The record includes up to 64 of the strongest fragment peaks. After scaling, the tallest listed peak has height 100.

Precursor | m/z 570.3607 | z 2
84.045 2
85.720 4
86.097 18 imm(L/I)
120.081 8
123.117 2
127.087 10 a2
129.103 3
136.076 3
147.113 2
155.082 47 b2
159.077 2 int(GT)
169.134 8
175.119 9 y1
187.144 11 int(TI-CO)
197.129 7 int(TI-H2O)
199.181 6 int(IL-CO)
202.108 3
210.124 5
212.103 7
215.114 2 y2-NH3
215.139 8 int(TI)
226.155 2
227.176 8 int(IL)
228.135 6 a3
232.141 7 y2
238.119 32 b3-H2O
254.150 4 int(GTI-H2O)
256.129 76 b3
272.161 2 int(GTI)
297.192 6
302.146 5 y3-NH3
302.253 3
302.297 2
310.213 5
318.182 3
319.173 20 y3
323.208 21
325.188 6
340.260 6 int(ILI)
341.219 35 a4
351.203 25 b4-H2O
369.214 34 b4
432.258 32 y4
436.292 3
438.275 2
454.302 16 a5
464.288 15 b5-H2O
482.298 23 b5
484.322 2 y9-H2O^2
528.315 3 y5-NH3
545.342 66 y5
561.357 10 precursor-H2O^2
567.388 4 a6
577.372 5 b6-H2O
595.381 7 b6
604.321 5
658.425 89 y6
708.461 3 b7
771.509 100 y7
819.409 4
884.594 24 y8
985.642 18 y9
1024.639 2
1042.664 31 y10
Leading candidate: PGTILILLSGR
Match probability: 0.99
Precursor mass error: -0.5 ppm | Intensity explained: 88% | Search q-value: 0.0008 | Source protein: 60S ribosomal protein L6 (Esi_0055_0025, D7G468) | Neutral mass: 1138.707 Da | Termini: one end was not made by the enzyme

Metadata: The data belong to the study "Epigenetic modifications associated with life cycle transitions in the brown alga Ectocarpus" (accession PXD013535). Species of origin: Ectocarpus siliculosus. Experimental condition: strain: Ec32; material: histones from isolated nuclei; extract: acid-extracted histones, SDS-PAGE gel band, protease digest. The enzyme used for digestion was trypsin. Which instrument and fragmentation? Q Exactive HF-X and HCD.